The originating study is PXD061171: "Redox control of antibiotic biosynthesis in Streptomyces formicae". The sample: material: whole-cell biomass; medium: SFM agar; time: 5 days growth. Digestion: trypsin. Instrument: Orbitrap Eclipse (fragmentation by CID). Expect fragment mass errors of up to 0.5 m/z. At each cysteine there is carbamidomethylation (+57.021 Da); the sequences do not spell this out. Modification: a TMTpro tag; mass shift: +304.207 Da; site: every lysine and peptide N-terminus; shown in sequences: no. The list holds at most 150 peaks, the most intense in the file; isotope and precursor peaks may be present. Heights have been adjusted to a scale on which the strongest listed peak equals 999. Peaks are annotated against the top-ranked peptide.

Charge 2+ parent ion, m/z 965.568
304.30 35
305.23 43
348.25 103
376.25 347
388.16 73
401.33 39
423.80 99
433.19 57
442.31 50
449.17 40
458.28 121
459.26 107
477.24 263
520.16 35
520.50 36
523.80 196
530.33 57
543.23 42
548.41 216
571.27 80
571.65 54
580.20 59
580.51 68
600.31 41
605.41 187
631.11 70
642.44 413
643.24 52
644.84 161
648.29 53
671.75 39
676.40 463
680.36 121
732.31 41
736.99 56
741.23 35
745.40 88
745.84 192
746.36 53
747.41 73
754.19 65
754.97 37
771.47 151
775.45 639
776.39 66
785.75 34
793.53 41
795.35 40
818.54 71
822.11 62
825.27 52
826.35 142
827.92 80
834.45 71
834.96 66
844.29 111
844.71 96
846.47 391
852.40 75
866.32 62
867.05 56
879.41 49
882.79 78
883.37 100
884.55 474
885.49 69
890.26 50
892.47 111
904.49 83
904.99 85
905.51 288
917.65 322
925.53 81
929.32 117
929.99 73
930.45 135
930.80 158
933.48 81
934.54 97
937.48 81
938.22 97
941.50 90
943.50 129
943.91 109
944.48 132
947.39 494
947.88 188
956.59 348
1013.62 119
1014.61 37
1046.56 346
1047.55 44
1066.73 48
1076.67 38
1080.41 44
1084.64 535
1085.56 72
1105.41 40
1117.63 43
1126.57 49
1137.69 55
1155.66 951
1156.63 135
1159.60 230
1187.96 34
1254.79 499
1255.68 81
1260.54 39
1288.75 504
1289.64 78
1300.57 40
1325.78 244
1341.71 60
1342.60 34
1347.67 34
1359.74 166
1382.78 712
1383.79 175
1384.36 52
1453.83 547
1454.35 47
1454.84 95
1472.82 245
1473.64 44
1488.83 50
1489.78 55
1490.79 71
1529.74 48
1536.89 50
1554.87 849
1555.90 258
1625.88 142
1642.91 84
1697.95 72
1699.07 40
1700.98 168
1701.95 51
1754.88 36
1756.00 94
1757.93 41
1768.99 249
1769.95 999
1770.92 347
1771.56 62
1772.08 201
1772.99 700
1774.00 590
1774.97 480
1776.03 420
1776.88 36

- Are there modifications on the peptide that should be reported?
  No, none to report.

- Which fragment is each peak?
  - 401.33: y(3) +LIR
- 458.28: y(4) +G
- 642.44: y(6) +AL
- 771.47: y(7) +E
- 884.55: y(8) +L
- 1013.62: y(9) +E
- 1084.64: y(10) +A
- 1155.66: y(11) +A
- 1254.79: y(12) +V
- 1325.78: y(13) +A
- 1382.78: y(14) +G
- 1453.83: y(15) +A
- 1554.87: y(16) +T
- 376.25: b(1) +A
- 477.24: b(2) +T
- 548.41: b(3) +A
- 605.41: b(4) +G
- 676.40: b(5) +A
- 775.45: b(6) +V
- 846.47: b(7) +A
- 917.65: b(8) +A
- 1046.56: b(9) +E
- 1159.60: b(10) +L
- 1288.75: b(11) +E
- 1359.74: b(12) +A
- 1472.82: b(13) +L
- 1642.91: b(15) +GL
- 1756.00: b(16) +I
- 1137.69: y(11)-H2O
- 1536.89: y(16)-H2O
- 530.33: b(3)-H2O
- 1341.71: b(12)-H2O
- 348.25: a(1)
- 747.41: a(6)
- 818.54: a(7)
- 956.59: prec-H2O²⁺
- 643.24: y(6) isotope
- 776.39: b(6) isotope
- 885.49: y(8) isotope
- 1014.61: y(9) isotope
- 1047.55: b(9) isotope
- 1085.56: y(10) isotope
- 1156.63: y(11) isotope
- 1255.68: y(12) isotope
- 1289.64: b(11) isotope
- 1342.60: b(12)-H2O isotope
- 1383.79: y(14) isotope
- 1473.64: b(13) isotope
- 1555.90: y(16) isotope

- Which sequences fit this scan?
  1. ATAGAVAAELEALGLIR, probability 0.99

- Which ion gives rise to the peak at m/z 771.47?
  It is y(7) at m/z 771.47: the last 7 residues (EALGLIR), charge 1+.

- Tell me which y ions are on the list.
  y3, y4, y6, y7, y8, y9, y10, y11, y12, y13, y14, y15 and y16.